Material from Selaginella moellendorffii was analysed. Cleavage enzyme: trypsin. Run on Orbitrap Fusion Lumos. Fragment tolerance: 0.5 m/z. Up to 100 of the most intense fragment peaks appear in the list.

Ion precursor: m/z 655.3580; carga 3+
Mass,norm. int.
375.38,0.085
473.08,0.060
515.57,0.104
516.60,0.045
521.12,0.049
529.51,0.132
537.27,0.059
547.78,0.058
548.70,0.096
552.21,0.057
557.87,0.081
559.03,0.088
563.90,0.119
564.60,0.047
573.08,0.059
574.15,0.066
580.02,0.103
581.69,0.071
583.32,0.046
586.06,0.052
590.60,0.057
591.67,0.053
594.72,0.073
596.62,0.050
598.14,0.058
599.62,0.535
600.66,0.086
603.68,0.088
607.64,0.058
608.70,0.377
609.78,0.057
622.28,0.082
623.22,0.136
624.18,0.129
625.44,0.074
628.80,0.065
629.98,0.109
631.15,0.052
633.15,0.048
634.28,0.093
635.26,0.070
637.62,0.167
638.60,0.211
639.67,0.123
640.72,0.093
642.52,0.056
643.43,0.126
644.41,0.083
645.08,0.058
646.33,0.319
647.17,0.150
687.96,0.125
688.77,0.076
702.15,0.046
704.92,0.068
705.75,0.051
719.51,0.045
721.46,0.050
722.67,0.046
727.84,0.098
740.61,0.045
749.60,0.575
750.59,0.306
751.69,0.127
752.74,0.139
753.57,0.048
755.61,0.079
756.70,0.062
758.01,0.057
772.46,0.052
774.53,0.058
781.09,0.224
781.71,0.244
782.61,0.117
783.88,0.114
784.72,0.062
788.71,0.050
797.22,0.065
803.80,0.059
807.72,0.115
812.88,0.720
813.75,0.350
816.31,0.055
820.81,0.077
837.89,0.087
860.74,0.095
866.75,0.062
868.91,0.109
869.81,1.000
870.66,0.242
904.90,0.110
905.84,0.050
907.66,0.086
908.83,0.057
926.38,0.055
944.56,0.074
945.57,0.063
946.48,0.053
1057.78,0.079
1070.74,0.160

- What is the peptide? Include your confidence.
  GVAIGLDRFGASAPAGTLYK - firm, 98%

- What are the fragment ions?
  375.38: y7++, 529.51: b11++, 563.90: b12-H2O++, 599.62: b13-H2O++, 608.70: b13++, 634.28: y6-H2O, 727.84: y14++, 749.60: y7, 750.59: y7 isotope, 783.88: y15++, 812.88: y16++, 868.91: y17++, 904.90: y18++, 907.66: y9, 908.83: y9 isotope